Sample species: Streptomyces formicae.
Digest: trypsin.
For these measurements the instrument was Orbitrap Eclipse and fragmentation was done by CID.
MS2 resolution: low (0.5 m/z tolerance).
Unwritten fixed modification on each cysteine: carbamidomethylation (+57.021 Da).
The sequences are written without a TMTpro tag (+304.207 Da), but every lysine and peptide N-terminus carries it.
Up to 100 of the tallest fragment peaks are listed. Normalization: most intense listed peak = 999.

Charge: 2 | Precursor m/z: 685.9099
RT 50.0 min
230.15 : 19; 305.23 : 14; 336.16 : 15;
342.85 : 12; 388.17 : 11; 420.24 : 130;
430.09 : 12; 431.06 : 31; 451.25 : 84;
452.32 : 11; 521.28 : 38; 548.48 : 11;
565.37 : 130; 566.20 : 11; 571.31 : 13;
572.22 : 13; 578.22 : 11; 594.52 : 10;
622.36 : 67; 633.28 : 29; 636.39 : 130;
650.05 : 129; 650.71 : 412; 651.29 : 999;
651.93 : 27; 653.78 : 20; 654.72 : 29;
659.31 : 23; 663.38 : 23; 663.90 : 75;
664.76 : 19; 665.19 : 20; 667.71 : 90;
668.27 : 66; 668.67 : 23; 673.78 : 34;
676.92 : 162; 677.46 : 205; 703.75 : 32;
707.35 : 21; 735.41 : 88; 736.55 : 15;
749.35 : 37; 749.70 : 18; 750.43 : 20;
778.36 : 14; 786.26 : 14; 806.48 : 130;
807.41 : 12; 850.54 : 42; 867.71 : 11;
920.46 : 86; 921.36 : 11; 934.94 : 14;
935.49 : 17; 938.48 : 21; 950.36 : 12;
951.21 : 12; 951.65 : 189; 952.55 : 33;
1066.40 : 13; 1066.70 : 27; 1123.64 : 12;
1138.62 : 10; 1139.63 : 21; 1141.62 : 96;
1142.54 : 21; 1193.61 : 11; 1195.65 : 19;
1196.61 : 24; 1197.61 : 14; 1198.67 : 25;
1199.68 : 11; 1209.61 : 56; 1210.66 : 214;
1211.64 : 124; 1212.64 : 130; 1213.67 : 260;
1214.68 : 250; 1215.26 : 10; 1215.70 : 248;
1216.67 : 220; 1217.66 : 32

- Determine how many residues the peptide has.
  Number of residues: 7.

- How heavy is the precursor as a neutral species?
  From (m/z − 1.00728) × 2 we get 1369.805 Da.

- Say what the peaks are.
  451.25 [y1] | 565.37 [y2] | 636.39 [y3] | 749.35 [y4] | 850.54 [y5] | 951.65 [y6] | 420.24 [b1] | 521.28 [b2] | 622.36 [b3] | 735.41 [b4] | 806.48 [b5] | 920.46 [b6] | 707.35 [a4] | 676.92 [p-H2O++] | 452.32 [y1 iso1] | 566.20 [y2 iso1] | 736.55 [b4 iso1] | 807.41 [b5 iso1] | 921.36 [b6 iso1] | 952.55 [y6 iso1]

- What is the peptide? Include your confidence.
  DTTLANK
How sure: near certain, 99%

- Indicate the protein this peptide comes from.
  Circadian input-output histidine kinase CikA (KY5_5876, A0A291QHD3), residues 1104 to 1110.

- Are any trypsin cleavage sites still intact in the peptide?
  None.

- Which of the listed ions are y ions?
  y1, y2, y3, y4, y5 and y6.

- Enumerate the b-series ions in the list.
  b1, b2, b3, b4, b5 and b6.